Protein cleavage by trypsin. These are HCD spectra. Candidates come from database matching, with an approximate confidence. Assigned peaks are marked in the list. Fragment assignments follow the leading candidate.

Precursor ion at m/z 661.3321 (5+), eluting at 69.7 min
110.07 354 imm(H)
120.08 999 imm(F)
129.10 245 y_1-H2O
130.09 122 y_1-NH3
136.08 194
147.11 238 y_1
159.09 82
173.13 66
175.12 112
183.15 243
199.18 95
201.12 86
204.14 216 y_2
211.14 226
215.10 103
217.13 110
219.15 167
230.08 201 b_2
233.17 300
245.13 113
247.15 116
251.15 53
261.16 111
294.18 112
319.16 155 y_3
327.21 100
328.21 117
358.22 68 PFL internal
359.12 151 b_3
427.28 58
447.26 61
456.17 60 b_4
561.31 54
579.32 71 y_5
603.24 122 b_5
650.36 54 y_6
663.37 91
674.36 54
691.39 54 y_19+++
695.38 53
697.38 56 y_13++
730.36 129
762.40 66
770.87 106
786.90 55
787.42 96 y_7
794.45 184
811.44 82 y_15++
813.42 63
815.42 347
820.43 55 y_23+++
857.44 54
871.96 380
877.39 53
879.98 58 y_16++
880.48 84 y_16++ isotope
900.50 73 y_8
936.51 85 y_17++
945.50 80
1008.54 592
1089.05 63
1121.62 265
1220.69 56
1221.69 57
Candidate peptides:
  NDEPFLQDGSQTVLHVESLGHVLHAFIN[+0.9840]GK: very high, 99%
PTMs: deamidation on N28
Mass error: -3.8 ppm
Cleavages seen: 17 of 29
Observed mass: 3301.624 Da
Residues whose order the peaks leave open: N1-D2, L6-Q7, D8-Q11, T12-V13, V16-E17, S18-V22, F26-I27